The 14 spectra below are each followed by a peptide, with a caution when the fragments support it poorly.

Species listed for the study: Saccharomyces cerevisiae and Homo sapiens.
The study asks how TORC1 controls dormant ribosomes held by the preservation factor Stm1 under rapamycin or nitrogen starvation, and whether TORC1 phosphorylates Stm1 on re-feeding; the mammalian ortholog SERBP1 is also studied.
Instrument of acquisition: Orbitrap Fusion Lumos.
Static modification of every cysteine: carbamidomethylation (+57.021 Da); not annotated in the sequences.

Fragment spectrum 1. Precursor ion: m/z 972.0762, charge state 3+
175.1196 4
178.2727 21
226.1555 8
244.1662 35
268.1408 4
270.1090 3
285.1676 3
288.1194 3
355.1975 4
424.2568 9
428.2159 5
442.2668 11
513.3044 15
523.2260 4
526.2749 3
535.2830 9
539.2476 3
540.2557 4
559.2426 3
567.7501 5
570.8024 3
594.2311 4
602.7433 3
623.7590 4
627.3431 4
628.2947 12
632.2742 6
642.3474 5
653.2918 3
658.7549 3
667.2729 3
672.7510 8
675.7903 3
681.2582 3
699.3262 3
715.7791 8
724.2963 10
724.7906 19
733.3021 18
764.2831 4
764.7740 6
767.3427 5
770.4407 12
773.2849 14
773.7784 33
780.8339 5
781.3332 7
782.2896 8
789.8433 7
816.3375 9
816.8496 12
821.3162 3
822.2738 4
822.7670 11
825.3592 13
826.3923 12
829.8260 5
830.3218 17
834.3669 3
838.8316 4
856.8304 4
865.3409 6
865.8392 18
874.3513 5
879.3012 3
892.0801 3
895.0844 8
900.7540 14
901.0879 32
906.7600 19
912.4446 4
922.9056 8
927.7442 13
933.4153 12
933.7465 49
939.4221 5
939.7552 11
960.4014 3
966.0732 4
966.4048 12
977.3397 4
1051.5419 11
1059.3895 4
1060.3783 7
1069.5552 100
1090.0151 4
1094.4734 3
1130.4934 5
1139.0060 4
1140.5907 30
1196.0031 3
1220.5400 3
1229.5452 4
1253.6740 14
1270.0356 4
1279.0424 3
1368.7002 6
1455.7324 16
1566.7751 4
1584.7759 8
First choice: QRGS(+79.97)ETGS(+79.97)ETHESDLAPSDKEAPTPK
Reliability: 55%
Alternatives: QRGS(+79.97)ET(+79.97)GSETHESDLAPSDKEAPTPK (confidence 20%); QRGS(+79.97)ETGSET(+79.97)HESDLAPSDKEAPTPK (confidence 15%)
Same sequence; the site is what is uncertain.
Measured neutral mass: 2913.207 Da
Annotated peaks for the first candidate:
1069.5552,y(10)+
244.1662,y(2)+
1140.5907,y(11)+
1455.7324,y(14)+
513.3044,y(5)+
1253.6740,y(12)+
966.4048,p-NH3+++
770.4407,y(7)+
628.2947,internal-PSDKEA
939.7552,p-H3PO4+++ iso1
442.2668,y(4)+
822.7670,b(14)-NH3++
1051.5419,y(10)-H2O+
535.2830,y(10)++
424.2568,y(4)-H2O+
226.1555,y(2)-H2O+
1584.7759,y(15)+
782.2896,b(14)-H3PO4++
1368.7002,y(13)+
939.4221,p-H3PO4+++
1130.4934,y(21)-NH3++
642.3474,y(6)+
874.3513,b(16)-H3PO4++
428.2159,internal-PSDK
838.8316,b(15)-H3PO4++
1139.0060,y(21)++
1090.0151,y(21)-H3PO4++
627.3431,y(12)++
540.2557,b(5)-H3PO4+
966.0732,p-H2O+++
268.1408,b(2)-NH3+
1566.7751,y(15)-H2O+
822.2738,b(14)-H2O++
288.1194,internal-ETG
681.2582,b(12)-H3PO4++
879.3012,b(15)-NH3++
270.1090,internal-ETG-H2O
570.8024,y(11)++
285.1676,b(2)+
526.2749,y(10)-H2O++

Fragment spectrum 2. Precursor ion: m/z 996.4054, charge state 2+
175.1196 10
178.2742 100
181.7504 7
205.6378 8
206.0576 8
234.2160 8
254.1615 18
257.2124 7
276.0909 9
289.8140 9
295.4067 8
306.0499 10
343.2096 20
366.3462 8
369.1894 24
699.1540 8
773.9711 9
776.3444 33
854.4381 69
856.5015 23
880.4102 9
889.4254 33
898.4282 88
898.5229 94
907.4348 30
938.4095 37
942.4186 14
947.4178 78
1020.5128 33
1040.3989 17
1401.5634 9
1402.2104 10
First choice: no reliable match
Measured neutral mass: 1990.796 Da

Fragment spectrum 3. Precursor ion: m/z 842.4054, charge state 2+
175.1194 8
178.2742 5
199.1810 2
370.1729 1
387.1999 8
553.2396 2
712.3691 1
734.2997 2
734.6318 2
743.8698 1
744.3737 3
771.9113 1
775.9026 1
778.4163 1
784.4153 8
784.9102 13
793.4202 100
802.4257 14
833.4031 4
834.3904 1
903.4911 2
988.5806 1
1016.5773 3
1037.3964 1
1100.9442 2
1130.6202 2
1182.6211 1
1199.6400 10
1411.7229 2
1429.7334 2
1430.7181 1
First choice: unidentified
Measured neutral mass: 1682.796 Da

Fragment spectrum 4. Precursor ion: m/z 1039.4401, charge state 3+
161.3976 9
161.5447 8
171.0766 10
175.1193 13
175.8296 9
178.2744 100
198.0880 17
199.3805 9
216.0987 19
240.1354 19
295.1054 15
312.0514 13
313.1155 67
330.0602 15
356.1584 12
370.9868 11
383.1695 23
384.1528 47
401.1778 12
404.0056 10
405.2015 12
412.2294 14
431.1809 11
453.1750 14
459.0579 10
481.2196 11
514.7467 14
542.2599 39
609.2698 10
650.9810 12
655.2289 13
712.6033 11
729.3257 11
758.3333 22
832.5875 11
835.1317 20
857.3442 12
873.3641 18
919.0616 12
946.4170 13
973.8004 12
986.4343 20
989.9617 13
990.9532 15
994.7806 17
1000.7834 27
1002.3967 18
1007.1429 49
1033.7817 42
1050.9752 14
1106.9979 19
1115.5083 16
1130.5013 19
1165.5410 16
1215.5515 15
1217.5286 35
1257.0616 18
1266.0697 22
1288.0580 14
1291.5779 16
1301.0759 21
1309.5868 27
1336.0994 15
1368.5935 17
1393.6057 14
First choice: QSNASSDVEVEEKET(+79.97)SVSKEDTDHEEK
Reliability: 45%
Alternatives: QSNASSDVEVEEKETS(+79.97)VSKEDTDHEEK (confidence 45%)
Same sequence; the site is what is uncertain.
Measured neutral mass: 3115.298 Da
Annotated peaks for the first candidate:
313.1155,b(3)-NH3+
384.1528,b(4)-NH3+
1033.7817,p-NH3+++
542.2599,y(4)+
1217.5286,y(10)+
1309.5868,y(23)-H3PO4++
383.1695,b(4)-H2O+
1266.0697,y(22)-H3PO4++
758.3333,y(6)+
1130.5013,y(9)+
216.0987,b(2)+
1002.3967,y(8)+
873.3641,y(7)+
198.0880,b(2)-H2O+
1115.5083,y(19)-H3PO4++
1050.9752,y(18)-H3PO4++
1288.0580,b(23)++
405.2015,y(3)+
857.3442,b(15)++
401.1778,b(4)+
431.1809,internal-SDVE
609.2698,y(10)++

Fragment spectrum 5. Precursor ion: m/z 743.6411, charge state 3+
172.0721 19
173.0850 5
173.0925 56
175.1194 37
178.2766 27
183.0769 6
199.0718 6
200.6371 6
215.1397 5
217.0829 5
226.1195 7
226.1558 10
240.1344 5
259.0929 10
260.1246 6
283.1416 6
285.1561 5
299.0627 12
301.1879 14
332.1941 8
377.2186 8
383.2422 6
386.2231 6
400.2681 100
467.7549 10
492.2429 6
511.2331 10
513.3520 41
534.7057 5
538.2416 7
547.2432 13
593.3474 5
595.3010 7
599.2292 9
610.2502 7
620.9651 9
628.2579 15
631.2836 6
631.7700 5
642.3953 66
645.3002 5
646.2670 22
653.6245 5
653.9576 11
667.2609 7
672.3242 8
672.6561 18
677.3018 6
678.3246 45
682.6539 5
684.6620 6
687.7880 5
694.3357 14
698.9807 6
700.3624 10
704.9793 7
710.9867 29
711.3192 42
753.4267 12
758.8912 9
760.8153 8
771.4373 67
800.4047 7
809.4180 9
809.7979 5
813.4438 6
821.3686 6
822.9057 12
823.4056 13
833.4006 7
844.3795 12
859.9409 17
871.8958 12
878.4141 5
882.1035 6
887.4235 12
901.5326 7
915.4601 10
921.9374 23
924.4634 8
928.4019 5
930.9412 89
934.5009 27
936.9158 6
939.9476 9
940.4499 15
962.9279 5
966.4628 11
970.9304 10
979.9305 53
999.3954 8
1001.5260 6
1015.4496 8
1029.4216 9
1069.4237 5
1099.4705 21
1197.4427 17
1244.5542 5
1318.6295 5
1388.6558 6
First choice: TASETRS(+79.97)EGS(+79.97)EYEEIPKR
Reliability: 85%
Alternatives: TASET(+79.97)RSEGS(+79.97)EYEEIPKR (confidence 10%)
Same sequence; the site is what is uncertain.
Calculated mass: 2227.9036 Da | Intensity explained: 48% | Measured neutral mass: 2227.901 Da
Annotated peaks for the first candidate:
400.2681,y(3)+
771.4373,y(6)+
642.3953,y(5)+
173.0925,b(2)+
979.9305,y(16)-H3PO4++
711.3192,p-H3PO4+++ iso1
513.3520,y(4)+
175.1194,y(1)+
710.9867,p-H3PO4+++
934.5009,y(7)+
1197.4427,b(11)-H3PO4+
844.3795,b(8)-H3PO4+
871.8958,y(14)-H3PO4++
753.4267,y(6)-H2O+
226.1558,internal-PK
467.7549,y(7)++
259.0929,internal-EE
599.2292,b(11)-H3PO4++
377.2186,y(6)-H2O++
1015.4496,y(17)-H3PO4++
595.3010,y(10)-H3PO4++
199.0718,internal-SE-H2O
260.1246,b(3)+
200.6371,y(3)++
383.2422,y(3)-NH3+
821.3686,y(13)-H3PO4++
386.2231,y(6)++
809.7979,b(14)-H3PO4++
534.7057,b(10)-H3PO4++
217.0829,internal-SE
1318.6295,y(11)-H3PO4+

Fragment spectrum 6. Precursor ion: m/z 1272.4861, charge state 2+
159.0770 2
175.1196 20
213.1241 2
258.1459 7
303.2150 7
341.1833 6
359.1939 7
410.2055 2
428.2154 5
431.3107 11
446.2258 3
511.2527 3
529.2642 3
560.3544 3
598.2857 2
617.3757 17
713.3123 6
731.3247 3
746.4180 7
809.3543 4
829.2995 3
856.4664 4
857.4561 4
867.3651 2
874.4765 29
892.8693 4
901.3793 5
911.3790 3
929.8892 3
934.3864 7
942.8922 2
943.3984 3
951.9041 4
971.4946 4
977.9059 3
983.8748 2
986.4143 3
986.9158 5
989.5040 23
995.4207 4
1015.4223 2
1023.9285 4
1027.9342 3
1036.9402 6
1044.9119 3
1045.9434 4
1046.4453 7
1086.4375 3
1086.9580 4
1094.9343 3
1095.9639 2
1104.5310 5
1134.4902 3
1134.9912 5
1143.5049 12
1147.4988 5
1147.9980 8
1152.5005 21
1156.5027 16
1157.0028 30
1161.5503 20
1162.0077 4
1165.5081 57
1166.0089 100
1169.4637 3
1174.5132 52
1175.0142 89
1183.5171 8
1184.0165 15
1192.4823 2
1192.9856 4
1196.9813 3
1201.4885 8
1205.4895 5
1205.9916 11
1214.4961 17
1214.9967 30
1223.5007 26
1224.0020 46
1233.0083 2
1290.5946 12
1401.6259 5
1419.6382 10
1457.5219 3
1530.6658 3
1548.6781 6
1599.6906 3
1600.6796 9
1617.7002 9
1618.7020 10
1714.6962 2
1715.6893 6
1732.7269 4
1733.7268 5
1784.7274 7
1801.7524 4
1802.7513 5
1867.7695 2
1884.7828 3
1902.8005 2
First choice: TGVTSTS(+79.97)DS(+79.97)EEEGDDQEGEKKR
Reliability: 50%
Alternatives: TGVTST(+79.97)SDS(+79.97)EEEGDDQEGEKKR (confidence 30%); TGVTS(+79.97)TSDS(+79.97)EEEGDDQEGEKKR (confidence 15%)
Same sequence; the site is what is uncertain.
Measured neutral mass: 2542.958 Da
Annotated peaks for the first candidate:
1224.0020,p-H3PO4++ iso1
874.4765,y(7)+
1223.5007,p-H3PO4++
989.5040,y(8)+
1161.5503,y(10)+
175.1196,y(1)+
617.3757,y(5)+
1290.5946,y(11)+
431.3107,y(3)+
1419.6382,y(12)+
1618.7020,y(14)-H3PO4+ iso1
1617.7002,y(14)-H3PO4+
359.1939,b(4)+
258.1459,b(3)+
746.4180,y(6)+
303.2150,y(2)+
341.1833,b(4)-H2O+
1715.6893,y(14)+
1548.6781,y(13)+
428.2154,b(5)-H2O+
1733.7268,y(15)-H3PO4+ iso1
1104.5310,y(9)+
1401.6259,y(12)-H2O+
857.4561,y(7)-NH3+
971.4946,y(8)-H2O+
1732.7269,y(15)-H3PO4+
809.3543,y(14)-H3PO4++
856.4664,y(7)-H2O+
829.2995,b(8)+
529.2642,b(6)-H2O+
1530.6658,y(13)-H2O+
731.3247,b(8)-H3PO4+
560.3544,y(4)+
1094.9343,y(19)-H3PO4++
446.2258,b(5)+
159.0770,b(2)+

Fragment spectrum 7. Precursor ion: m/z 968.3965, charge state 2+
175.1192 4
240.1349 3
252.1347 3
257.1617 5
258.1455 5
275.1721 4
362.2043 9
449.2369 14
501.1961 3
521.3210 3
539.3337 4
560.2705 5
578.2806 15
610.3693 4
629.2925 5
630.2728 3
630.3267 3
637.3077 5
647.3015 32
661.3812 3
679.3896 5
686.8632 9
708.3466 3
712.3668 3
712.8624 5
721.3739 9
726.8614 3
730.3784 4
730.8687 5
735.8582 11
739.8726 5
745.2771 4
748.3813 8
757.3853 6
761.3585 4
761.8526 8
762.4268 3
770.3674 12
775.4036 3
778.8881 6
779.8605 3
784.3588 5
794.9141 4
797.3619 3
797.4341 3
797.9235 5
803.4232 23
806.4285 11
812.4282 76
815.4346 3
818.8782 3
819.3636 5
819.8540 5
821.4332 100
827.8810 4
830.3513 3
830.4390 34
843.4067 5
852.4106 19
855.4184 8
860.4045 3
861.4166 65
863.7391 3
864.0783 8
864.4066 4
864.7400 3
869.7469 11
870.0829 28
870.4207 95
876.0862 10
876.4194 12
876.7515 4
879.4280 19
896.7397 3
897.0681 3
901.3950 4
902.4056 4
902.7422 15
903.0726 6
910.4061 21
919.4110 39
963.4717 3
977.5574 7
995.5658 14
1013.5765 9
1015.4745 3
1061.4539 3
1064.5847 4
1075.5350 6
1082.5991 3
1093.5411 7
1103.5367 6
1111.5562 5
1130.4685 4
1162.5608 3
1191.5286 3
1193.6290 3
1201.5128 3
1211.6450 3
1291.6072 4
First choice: LSS(+79.97)LRAS(+79.97)TSKS(+79.97)ESSQK
Reliability: 80%
Alternatives: LS(+79.97)SLRAS(+79.97)TSKS(+79.97)ESSQK (confidence 15%)
Same sequence; the site is what is uncertain.
Measured neutral mass: 1934.778 Da
Annotated peaks for the first candidate:
919.4110,p-H3PO4++
647.3015,y(6)-H3PO4+
578.2806,y(5)+
449.2369,y(4)+
735.8582,y(13)-H3PO4++
362.2043,y(3)+
1093.5411,b(10)-H3PO4+
258.1455,y(2)-NH3+
637.3077,b(5)+
560.2705,y(5)-H2O+
257.1617,y(2)-H2O+
745.2771,y(6)+
610.3693,b(6)-H3PO4+
275.1721,y(2)+
1130.4685,y(10)-H3PO4+
539.3337,b(5)-H3PO4+
1201.5128,y(11)-H3PO4+
1191.5286,b(10)+
963.4717,y(9)-H3PO4+
708.3466,b(6)+
1061.4539,y(9)+
775.4036,y(7)-H3PO4+

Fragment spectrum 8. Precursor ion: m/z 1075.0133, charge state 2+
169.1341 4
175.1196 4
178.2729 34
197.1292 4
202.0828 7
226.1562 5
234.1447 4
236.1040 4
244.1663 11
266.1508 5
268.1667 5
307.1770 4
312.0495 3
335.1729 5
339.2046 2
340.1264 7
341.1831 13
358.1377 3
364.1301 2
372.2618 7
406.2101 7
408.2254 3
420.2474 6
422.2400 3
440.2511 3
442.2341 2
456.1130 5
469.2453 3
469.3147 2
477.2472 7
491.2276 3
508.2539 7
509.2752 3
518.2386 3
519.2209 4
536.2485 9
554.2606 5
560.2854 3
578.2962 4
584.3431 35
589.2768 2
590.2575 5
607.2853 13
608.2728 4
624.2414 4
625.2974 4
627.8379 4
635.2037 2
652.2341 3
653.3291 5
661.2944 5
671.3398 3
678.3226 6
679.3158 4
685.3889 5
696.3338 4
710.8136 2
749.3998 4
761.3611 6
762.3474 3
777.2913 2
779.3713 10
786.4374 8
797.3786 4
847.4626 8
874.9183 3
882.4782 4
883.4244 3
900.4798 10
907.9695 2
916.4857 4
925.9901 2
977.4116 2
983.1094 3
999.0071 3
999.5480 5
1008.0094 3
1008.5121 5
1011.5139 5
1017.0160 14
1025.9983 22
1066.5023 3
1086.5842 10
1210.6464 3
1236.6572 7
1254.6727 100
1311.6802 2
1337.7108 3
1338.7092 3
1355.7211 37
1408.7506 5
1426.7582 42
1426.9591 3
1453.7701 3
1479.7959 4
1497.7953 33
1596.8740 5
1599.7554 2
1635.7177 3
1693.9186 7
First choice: NSSS(+79.97)PVAATPASVNTTPDKPK
Reliability: 85%
Alternatives: NSS(+79.97)SPVAATPASVNTTPDKPK (confidence 10%)
Same sequence; the site is what is uncertain.
Calculated mass: 2148.0100 Da | Intensity explained: 61% | Measured neutral mass: 2148.012 Da
Annotated peaks for the first candidate:
1254.6727,y(12)+
1426.7582,y(14)+
1355.7211,y(13)+
584.3431,y(5)+
1497.7953,y(15)+
341.1831,internal-PDK
244.1663,y(2)+
900.4798,y(8)+
1086.5842,y(10)+
786.4374,y(7)+
847.4626,y(17)++
1693.9186,y(17)+
372.2618,y(3)+
1236.6572,y(12)-H2O+
202.0828,b(2)+
1596.8740,y(16)+
554.2606,b(6)-H3PO4+
226.1562,y(2)-H2O+
999.5480,y(9)+
456.1130,b(4)+
268.1667,internal-PVA
685.3889,y(6)+
1408.7506,y(14)-H2O+
197.1292,internal-PV
627.8379,y(12)++
797.3786,b(9)-H3PO4+
625.2974,b(7)-H3PO4+
882.4782,y(8)-H2O+
696.3338,b(8)-H3PO4+
169.1341,internal-PV-CO
749.3998,y(15)++
1479.7959,y(15)-H2O+
624.2414,a(6)+
358.1377,b(4)-H3PO4+
1066.5023,p-NH3++
1338.7092,y(13)-H2O+ iso1
1337.7108,y(13)-H2O+
440.2511,internal-PVAAT
652.2341,b(6)+
469.2453,internal-PASVN
442.2341,internal-TPDK
364.1301,internal-S(+79.97)PV
777.2913,b(8)-NH3+
635.2037,b(6)-NH3+
339.2046,internal-PVAA

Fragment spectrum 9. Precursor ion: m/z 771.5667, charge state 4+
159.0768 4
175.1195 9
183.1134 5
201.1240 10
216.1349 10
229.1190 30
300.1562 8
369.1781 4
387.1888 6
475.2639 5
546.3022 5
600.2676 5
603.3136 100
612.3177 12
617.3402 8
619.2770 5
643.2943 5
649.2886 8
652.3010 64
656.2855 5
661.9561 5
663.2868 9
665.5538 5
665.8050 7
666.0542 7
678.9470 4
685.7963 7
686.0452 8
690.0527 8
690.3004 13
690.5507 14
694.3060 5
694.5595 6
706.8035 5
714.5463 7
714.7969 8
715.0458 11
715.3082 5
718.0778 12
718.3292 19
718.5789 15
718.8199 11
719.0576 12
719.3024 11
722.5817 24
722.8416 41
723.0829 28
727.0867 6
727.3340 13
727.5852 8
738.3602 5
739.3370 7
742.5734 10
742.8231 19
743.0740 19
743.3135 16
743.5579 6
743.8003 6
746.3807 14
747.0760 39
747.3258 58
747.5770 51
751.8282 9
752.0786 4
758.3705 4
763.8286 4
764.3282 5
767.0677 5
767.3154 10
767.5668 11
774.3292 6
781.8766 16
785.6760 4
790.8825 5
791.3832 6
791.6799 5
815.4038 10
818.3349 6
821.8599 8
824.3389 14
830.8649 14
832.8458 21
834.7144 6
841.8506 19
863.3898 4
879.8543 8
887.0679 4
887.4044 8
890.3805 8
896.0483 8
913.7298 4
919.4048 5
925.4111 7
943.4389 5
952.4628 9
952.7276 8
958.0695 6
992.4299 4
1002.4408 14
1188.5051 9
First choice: IDASKNEEDEGHSNSS(+79.97)PRHS(+79.97)EAATAQR
Reliability: 95%
Calculated mass: 3082.2415 Da | Intensity explained: 50% | Measured neutral mass: 3082.238 Da
Annotated peaks:
603.3136,y(11)-H3PO4++
652.3010,y(11)++
747.3258,p-H3PO4++++ iso1
747.5770,p-H3PO4++++ iso2
747.0760,p-H3PO4++++
229.1190,b(2)+
841.8506,b(16)-H3PO4++
830.8649,y(15)-H3PO4++
746.3807,y(7)+
1002.4408,b(9)+
767.5668,p-NH3++++ iso1
715.0458,y(25)++++ iso2
201.1240,a(2)+
767.3154,p-NH3++++
815.4038,y(8)-H3PO4+
175.1195,y(1)+
952.4628,y(9)-H3PO4+
663.2868,b(12)++
1188.5051,b(11)+
617.3402,y(6)+
879.8543,y(15)++
714.7969,y(25)++++ iso1
890.3805,b(17)-H3PO4++
300.1562,b(3)+
714.5463,y(25)++++
387.1888,b(4)+
546.3022,y(5)+
706.8035,b(13)++
767.0677,p-H2O++++
715.3082,y(25)++++ iso3
643.2943,y(11)-H2O++
475.2639,y(4)+
764.3282,b(14)++ iso1
763.8286,b(14)++
369.1781,b(4)-H2O+
992.4299,y(18)-H3PO4++
758.3705,b(7)+

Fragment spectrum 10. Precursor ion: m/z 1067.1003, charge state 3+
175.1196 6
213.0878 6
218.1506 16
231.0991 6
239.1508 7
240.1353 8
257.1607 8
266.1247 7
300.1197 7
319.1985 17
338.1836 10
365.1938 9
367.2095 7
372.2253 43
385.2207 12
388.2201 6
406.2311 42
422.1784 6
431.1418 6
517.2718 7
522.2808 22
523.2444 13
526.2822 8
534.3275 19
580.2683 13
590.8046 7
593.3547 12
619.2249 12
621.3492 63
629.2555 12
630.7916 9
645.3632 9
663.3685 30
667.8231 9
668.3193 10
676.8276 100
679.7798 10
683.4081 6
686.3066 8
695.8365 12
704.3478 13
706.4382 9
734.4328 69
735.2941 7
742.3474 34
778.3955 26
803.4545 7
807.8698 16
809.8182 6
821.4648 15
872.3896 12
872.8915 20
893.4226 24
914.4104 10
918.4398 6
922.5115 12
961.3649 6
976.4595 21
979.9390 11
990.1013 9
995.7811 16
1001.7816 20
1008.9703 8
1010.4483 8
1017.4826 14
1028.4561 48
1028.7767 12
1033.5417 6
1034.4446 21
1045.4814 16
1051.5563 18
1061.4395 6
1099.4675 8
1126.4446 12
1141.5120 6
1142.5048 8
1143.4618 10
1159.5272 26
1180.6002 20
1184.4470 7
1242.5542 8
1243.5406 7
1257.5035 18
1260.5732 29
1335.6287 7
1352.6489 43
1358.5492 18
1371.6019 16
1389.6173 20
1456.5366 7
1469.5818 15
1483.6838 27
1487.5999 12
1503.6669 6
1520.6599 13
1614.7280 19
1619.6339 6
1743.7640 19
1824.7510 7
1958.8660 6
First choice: KQQHVISTEEGDMMETNS(+79.97)T(+79.97)DDEKSTAK
Reliability: 99%
Calculated mass: 3198.2771 Da | Intensity explained: 66% | Measured neutral mass: 3198.279 Da
Annotated peaks:
676.8276,b(12)++
734.4328,b(6)+
621.3492,b(5)+
1352.6489,b(12)+
406.2311,y(4)+
742.3474,b(13)++
663.3685,y(6)+
1483.6838,b(13)+
778.3955,y(7)+
893.4226,y(8)+
522.2808,b(4)+
976.4595,y(9)-H3PO4+
1034.4446,p-H3PO4+++
1180.6002,b(10)+
872.8915,b(15)++ iso1
534.3275,y(5)+
1743.7640,b(15)+
1614.7280,b(14)+
1051.5563,b(9)+
1257.5035,y(11)-H3PO4+
1358.5492,y(12)-H3PO4+
319.1985,y(3)+
807.8698,b(14)++
218.1506,y(2)+
821.4648,b(7)+
922.5115,b(8)+
1487.5999,y(13)-H3PO4+
385.2207,b(3)+
872.3896,b(15)++
593.3547,a(5)+
629.2555,y(11)-H3PO4++
979.9390,b(17)++
679.7798,y(12)-H3PO4++
668.3193,b(12)-NH3++
1143.4618,y(10)-H3PO4+
365.1938,internal-QHV
667.8231,b(12)-H2O++
645.3632,y(6)-H2O+
706.4382,a(6)+
240.1353,b(2)-NH3+
257.1607,b(2)+
526.2822,b(9)++
1335.6287,b(12)-NH3+
1456.5366,y(12)+
517.2718,b(9)-H2O++
803.4545,b(7)-H2O+
266.1247,internal-QH
239.1508,b(2)-H2O+
1184.4470,y(21)-H3PO4++
590.8046,b(10)++
367.2095,b(3)-H2O+
388.2201,y(4)-H2O+
1033.5417,b(9)-H2O+
809.8182,y(14)-H3PO4++
213.0878,internal-TE-H2O
1958.8660,b(17)+
961.3649,y(17)-H3PO4++
431.1418,internal-EEGD
231.0991,internal-TE

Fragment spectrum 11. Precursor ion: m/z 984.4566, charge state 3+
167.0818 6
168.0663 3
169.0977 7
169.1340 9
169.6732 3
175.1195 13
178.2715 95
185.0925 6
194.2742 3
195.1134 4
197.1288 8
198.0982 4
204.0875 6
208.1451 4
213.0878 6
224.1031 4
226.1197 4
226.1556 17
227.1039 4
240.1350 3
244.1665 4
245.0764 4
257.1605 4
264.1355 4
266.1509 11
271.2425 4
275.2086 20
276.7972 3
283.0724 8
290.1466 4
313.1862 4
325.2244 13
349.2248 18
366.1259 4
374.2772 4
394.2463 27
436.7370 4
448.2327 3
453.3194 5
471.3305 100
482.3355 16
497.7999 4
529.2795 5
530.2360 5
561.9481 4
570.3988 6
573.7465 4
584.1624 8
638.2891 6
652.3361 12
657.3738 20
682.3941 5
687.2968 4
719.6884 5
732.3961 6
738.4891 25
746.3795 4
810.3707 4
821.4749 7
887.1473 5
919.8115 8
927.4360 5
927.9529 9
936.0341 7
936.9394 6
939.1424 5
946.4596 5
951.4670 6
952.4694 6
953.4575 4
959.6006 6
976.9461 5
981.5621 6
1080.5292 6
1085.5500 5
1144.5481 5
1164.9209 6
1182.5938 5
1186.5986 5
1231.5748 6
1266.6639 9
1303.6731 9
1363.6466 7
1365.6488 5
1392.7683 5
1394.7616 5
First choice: not identified
Measured neutral mass: 2950.348 Da

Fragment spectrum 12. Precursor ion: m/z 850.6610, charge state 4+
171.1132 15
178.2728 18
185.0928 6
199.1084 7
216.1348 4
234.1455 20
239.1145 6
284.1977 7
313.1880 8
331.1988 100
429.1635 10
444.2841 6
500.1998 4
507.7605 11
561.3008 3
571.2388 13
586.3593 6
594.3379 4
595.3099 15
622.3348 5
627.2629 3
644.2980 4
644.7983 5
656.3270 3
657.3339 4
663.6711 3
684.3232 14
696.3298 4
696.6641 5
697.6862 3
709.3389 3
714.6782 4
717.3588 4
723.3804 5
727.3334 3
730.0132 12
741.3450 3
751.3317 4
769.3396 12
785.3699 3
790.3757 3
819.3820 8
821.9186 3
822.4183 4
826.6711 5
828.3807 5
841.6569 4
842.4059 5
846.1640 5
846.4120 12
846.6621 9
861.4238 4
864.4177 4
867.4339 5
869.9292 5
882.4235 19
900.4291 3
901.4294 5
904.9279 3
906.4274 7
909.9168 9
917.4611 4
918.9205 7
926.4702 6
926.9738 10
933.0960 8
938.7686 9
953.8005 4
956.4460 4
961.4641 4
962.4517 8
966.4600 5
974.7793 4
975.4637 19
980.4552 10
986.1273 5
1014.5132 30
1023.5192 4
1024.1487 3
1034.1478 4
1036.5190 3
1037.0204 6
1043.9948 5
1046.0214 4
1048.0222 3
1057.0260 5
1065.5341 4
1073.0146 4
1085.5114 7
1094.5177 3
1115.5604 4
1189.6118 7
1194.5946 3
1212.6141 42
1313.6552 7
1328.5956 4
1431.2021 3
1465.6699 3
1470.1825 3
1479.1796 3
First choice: GLLSNHTGSPRS(+79.97)PSTTYLHTPTPSEDAAIPSK
Reliability: 90%
Alternatives: GLLSNHTGS(+79.97)PRSPSTTYLHTPTPSEDAAIPSK (confidence 5%)
Same sequence; the site is what is uncertain.
Calculated mass: 3398.6144 Da | Intensity explained: 69% | Measured neutral mass: 3398.615 Da
Annotated peaks for the first candidate:
331.1988,y(3)+
1212.6141,y(12)+
1014.5132,y(10)+
234.1455,y(2)+
975.4637,b(18)++
595.3099,b(12)-H3PO4++
171.1132,b(2)+
571.2388,internal-PSEDAA
846.4120,p-NH3++++
730.0132,b(20)+++
507.7605,y(10)++
429.1635,internal-PSED
926.9738,b(18)-H3PO4++ iso1
938.7686,b(26)+++
846.6621,p-NH3++++ iso1
909.9168,b(17)-H2O++
313.1880,y(3)-H2O+
962.4517,b(27)+++
199.1084,internal-TP
1189.6118,b(12)-H3PO4+
1313.6552,y(13)+
284.1977,b(3)+
918.9205,b(17)++
1085.5114,b(20)-H2O++
444.2841,y(4)+
185.0928,internal-SP
926.4702,b(18)-H3PO4++
239.1145,internal-HT
586.3593,y(6)+
696.6641,b(19)+++ iso1
644.7983,b(12)++ iso1
869.9292,b(17)-H3PO4++
622.3348,b(6)+
1043.9948,b(19)++
723.3804,b(7)+
846.1640,p-H2O++++
867.4339,b(9)+
966.4600,b(18)-H2O++
1057.0260,y(20)++
986.1273,b(28)+++
500.1998,internal-PSEDA
1115.5604,y(11)+
594.3379,a(6)+
657.3339,y(13)++
644.2980,b(12)++
917.4611,y(9)+
216.1348,y(2)-H2O+
696.3298,b(19)+++
1048.0222,y(20)-H2O++
627.2629,internal-PTPSED
900.4291,b(25)+++
1094.5177,b(20)++
727.3334,b(14)-H2O++
1194.5946,y(12)-H2O+

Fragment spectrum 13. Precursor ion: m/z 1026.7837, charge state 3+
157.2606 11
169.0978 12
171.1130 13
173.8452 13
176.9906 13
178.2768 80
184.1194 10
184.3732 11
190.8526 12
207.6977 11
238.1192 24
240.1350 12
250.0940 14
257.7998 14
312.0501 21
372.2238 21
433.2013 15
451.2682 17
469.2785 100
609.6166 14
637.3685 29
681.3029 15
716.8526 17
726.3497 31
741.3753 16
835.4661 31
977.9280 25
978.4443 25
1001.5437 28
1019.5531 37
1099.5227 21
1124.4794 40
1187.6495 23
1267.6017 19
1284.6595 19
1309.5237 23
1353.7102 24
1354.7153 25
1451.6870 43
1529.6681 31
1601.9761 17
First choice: none found
Measured neutral mass: 3077.329 Da

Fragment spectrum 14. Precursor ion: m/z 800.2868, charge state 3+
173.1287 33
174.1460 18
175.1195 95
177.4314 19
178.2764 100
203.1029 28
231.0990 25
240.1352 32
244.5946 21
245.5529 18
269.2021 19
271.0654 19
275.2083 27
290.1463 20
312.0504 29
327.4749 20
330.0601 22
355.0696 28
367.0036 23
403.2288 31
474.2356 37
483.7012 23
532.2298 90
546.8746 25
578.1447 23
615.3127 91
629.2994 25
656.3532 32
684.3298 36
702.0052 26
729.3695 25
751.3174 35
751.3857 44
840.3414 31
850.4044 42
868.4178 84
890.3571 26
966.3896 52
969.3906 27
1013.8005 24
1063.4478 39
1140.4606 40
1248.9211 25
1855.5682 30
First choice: no confident match
Measured neutral mass: 2397.839 Da